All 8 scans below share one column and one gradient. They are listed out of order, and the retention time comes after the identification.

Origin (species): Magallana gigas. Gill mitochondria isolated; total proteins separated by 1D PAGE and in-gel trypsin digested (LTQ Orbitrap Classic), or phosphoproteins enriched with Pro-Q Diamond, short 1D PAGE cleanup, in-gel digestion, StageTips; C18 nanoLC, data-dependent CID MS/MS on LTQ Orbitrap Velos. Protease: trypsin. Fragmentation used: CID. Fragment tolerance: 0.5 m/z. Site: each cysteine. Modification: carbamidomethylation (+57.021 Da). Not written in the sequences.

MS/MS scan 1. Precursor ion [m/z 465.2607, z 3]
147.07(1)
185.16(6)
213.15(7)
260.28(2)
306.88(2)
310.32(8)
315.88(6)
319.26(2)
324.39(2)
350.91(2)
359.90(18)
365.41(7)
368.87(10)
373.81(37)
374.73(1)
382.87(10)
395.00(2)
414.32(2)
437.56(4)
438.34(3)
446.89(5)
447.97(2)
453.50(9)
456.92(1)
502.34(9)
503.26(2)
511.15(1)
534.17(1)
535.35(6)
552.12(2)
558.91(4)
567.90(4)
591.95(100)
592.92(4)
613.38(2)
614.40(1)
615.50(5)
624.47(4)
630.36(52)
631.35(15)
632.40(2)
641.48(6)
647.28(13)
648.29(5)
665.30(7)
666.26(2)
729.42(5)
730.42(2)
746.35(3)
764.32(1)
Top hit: EGHIDIVQELLK (99%)
Annotated peaks:
630.36,y5
373.81,b7-H2O++
631.35,y5 isotope
647.28,b6-H2O
382.87,b7++
502.34,y4
665.30,b6
365.41,y6++
648.29,b6-H2O isotope
446.89,b8++
729.42,y6
567.90,b10++
746.35,b7-H2O
666.26,b6 isotope
503.26,y4 isotope
613.38,y5-NH3
730.42,y6 isotope
Recorded at 113.4 min

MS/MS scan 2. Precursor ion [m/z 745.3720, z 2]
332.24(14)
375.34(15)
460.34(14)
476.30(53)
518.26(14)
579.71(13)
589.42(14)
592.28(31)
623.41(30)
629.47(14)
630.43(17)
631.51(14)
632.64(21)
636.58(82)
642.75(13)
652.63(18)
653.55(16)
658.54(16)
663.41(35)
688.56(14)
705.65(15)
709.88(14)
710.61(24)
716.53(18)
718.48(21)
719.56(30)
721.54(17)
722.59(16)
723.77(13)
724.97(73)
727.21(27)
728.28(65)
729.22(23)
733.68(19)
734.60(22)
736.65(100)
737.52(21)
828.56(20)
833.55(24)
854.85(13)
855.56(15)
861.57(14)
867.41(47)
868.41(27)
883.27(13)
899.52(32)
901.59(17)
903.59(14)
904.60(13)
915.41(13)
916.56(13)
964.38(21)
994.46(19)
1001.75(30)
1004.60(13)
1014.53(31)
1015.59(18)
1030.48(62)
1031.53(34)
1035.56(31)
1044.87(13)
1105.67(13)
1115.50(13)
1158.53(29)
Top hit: AFLQYDYITNNK (99%)
Annotated peaks:
736.65,precursor-H2O++
636.58,y10++
1030.48,y8
476.30,y4
867.41,y7
1031.53,y8 isotope
1014.53,b8
623.41,b5
1158.53,y9
868.41,y7 isotope
1015.59,b8 isotope
375.34,y3
332.24,b3
460.34,b4
709.88,y11++
589.42,y5
1115.50,b9
Recorded at 96.3 min

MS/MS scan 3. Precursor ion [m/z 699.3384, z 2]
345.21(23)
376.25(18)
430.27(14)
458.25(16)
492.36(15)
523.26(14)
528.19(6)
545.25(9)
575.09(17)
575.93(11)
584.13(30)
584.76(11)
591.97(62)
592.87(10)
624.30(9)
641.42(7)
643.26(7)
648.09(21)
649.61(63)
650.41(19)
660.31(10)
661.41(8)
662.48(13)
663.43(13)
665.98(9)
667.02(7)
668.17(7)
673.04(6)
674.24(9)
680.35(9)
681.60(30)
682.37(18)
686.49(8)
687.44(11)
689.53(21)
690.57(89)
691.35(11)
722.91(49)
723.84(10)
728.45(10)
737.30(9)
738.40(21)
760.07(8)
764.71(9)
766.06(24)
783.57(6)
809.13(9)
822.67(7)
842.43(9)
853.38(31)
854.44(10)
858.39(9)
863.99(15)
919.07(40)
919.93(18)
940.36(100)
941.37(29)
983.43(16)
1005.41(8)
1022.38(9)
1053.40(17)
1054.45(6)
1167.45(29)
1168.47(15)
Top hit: VMNLSDNTFTQK (99%)
Annotated peaks:
940.36,y8
690.57,precursor-H2O++
649.61,y11++
853.38,y7
941.37,y8 isotope
1167.45,y10
345.21,b3
738.40,y6
376.25,y3
1053.40,y9
458.25,b4
1168.47,y10 isotope
430.27,a4
523.26,y4
660.31,b6
854.44,y7 isotope
858.39,b8-NH3
545.25,b5
624.30,y5
1022.38,b9
1005.41,b9-NH3
643.26,b6-NH3
1054.45,y9 isotope
528.19,b5-NH3
Recorded at 72.1 min

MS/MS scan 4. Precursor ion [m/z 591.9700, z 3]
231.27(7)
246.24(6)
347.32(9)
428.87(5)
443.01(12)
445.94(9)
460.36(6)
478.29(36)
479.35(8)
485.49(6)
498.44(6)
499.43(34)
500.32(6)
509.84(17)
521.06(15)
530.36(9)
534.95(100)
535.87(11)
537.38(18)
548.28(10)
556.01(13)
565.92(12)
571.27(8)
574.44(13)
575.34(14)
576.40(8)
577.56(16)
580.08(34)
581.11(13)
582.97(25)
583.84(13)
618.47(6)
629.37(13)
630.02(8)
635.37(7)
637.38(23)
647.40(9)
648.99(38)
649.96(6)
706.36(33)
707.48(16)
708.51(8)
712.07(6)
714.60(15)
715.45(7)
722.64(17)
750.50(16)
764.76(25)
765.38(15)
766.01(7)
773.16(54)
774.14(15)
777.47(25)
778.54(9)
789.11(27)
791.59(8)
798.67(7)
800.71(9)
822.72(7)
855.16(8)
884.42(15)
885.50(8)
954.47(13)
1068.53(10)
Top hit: AADHIGGYVLALDMTAR (99%)
Annotated peaks:
534.95,b11++
648.99,b13++
478.29,y4
499.43,b10++
706.36,y6
764.76,b15++
777.47,y7
707.48,y6 isotope
884.42,b9
714.60,b14++
575.34,y5-H2O
443.01,b9++
1068.53,b11
800.71,b16++
445.94,y8++
347.32,y3
778.54,y7 isotope
885.50,b9 isotope
479.35,y4 isotope
791.59,b16-H2O++
460.36,y4-H2O
246.24,y2
Recorded at 107.3 min

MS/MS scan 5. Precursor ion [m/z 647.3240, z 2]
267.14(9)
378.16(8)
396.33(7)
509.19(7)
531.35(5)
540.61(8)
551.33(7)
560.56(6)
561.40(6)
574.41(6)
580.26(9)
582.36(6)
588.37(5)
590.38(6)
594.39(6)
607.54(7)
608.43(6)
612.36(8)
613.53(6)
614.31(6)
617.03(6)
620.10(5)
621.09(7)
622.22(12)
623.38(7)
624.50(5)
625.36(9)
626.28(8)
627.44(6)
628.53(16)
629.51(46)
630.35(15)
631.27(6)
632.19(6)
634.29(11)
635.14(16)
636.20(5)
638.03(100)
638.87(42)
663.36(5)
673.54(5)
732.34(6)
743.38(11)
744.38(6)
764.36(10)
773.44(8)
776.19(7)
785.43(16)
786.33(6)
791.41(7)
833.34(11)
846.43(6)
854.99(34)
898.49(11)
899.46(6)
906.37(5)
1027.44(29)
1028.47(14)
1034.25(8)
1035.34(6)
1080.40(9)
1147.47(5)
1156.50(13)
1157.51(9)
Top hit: HEELYAYQLK (99%)
Annotated peaks:
638.03,precursor-H2O++
1027.44,y8
785.43,y6
1028.47,y8 isotope
1156.50,y9
622.22,y5
743.38,b6
898.49,y7
267.14,b2
1157.51,y9 isotope
378.16,b3-H2O
1034.25,b8
509.19,b4
551.33,y4
786.33,y6 isotope
899.46,y7 isotope
744.38,b6 isotope
1035.34,b8 isotope
906.37,b7
1147.47,b9
Recorded at 59.2 min

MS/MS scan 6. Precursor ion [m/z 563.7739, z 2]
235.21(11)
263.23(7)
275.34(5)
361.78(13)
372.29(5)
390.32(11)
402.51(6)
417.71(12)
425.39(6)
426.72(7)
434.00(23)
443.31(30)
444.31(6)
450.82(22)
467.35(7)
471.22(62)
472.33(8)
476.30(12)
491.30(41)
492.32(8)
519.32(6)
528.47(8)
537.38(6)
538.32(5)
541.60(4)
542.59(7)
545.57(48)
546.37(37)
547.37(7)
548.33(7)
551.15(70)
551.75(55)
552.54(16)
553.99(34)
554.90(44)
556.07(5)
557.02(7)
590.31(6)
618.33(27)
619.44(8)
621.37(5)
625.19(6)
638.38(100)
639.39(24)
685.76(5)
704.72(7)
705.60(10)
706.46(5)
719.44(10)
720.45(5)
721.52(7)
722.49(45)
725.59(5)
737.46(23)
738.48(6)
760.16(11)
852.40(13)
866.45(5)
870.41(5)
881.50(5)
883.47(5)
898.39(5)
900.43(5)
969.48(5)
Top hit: EPYVFTDQK (99%)
Annotated peaks:
638.38,y5
471.22,b4-H2O
554.90,precursor-H2O++
491.30,y4
618.33,b5-H2O
639.39,y5 isotope
737.46,y6 or b6
450.82,y7++
852.40,b7
390.32,y3 or b3
719.44,b6-H2O or y6-H2O
472.33,b4-H2O isotope
619.44,b5-H2O isotope
492.32,y4 isotope
900.43,y7
883.47,y7-NH3
621.37,y5-NH3
275.34,y2
Recorded at 59.9 min

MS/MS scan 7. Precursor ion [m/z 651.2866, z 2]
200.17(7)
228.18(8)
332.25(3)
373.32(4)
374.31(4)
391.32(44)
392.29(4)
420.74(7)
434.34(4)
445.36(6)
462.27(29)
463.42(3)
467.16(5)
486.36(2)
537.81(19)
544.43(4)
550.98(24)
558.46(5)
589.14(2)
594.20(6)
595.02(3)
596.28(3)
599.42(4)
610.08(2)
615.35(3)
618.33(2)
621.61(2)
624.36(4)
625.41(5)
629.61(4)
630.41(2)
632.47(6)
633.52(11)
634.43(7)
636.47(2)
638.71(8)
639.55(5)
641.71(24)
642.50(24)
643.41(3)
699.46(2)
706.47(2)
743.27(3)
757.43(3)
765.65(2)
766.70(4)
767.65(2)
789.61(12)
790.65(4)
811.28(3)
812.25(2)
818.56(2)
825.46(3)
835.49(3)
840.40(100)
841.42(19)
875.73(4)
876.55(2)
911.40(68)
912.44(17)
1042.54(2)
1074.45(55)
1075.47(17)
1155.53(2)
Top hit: NLYAPFECCK (99%)
Annotated peaks:
840.40,y6
911.40,y7
1074.45,y8
391.32,b3
462.27,b4
841.42,y6 isotope
537.81,y8++
912.44,y7 isotope
1075.47,y8 isotope
228.18,b2
200.17,a2
420.74,y6++
445.36,b4-NH3
467.16,y3
373.32,b3-H2O
434.34,a4
392.29,b3 isotope
743.27,y5
835.49,b7
463.42,b4 isotope
596.28,y4
1155.53,b9
706.47,b6
Recorded at 81.2 min

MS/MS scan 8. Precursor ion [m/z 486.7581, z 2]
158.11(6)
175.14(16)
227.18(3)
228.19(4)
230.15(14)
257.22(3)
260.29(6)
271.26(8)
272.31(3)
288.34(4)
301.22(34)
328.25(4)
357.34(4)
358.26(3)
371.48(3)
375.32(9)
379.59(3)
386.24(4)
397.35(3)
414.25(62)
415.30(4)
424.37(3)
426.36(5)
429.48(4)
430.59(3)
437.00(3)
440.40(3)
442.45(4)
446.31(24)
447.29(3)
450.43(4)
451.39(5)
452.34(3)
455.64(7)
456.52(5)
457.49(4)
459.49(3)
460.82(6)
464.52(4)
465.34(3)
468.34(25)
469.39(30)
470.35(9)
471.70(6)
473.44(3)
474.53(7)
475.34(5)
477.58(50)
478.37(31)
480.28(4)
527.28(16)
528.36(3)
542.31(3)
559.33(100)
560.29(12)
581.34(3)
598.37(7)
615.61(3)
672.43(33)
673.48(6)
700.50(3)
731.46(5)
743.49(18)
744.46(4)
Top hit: NDAIIANNK (99%)
Annotated peaks:
559.33,y5
414.25,b4
477.58,precursor-H2O++
301.22,b3
672.43,y6
446.31,y4
743.49,y7
527.28,b5
230.15,b2
560.29,y5 isotope
375.32,y3
598.37,b6
673.48,y6 isotope
415.30,b4 isotope
744.46,y7 isotope
447.29,y4 isotope
581.34,b6-NH3
528.36,b5 isotope
542.31,y5-NH3
Recorded at 19.9 min